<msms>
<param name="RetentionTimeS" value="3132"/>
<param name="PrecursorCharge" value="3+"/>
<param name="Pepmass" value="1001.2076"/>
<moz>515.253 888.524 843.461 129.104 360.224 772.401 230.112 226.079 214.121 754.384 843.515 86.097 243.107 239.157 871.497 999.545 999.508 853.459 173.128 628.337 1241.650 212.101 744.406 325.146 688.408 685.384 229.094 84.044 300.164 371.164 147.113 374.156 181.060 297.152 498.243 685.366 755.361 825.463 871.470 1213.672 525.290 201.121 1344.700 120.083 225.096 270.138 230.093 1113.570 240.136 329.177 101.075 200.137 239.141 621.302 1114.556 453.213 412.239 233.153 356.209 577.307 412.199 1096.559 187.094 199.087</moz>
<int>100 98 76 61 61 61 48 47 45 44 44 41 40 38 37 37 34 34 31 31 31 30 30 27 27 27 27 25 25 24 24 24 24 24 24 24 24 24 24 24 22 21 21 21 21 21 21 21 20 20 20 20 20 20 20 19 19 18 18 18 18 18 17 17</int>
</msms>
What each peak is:
| m/z | ion |
|---|---|
| 515.253 | b4 |
| 888.524 | y8 |
| 843.461 | a8 |
| 129.104 | a1 |
| 360.224 | y3 |
| 772.401 | b7 |
| 230.112 | int TQ |
| 214.121 | int VN |
| 754.384 | b7-H2O |
| 86.097 | imm L/I |
| 243.107 | int QN |
| 871.497 | y8-NH3 |
| 999.508 | b9 |
| 853.459 | b8-H2O |
| 173.128 | int IS-CO |
| 628.337 | b5 |
| 1241.650 | b11 |
| 212.101 | int TQ-H2O |
| 744.406 | a7 |
| 688.408 | y6 |
| 229.094 | int NN |
| 84.044 | imm Q-NH3 |
| 371.164 | int QNQ |
| 147.113 | y1 |
| 374.156 | int NQM |
| 498.243 | b4-NH3 |
| 685.366 | b6 |
| 755.361 | b7-NH3 |
| 871.470 | b8 |
| 201.121 | int IS |
| 1113.570 | b10 |
| 329.177 | int TQV |
| 621.302 | b11^2 |
| 1114.556 | b10 isotope |
| 1096.559 | b10-NH3 |
Plausible peptides:
* (+57.02)-VRSDLGSVQNQMISTVNNISITQVNVK (40%)
Measured neutral mass: 3000.601 Da

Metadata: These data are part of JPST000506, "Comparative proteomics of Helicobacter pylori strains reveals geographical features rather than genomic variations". Sample details: organism: Helicobacter pylori. Peptides were produced with trypsin as the protease.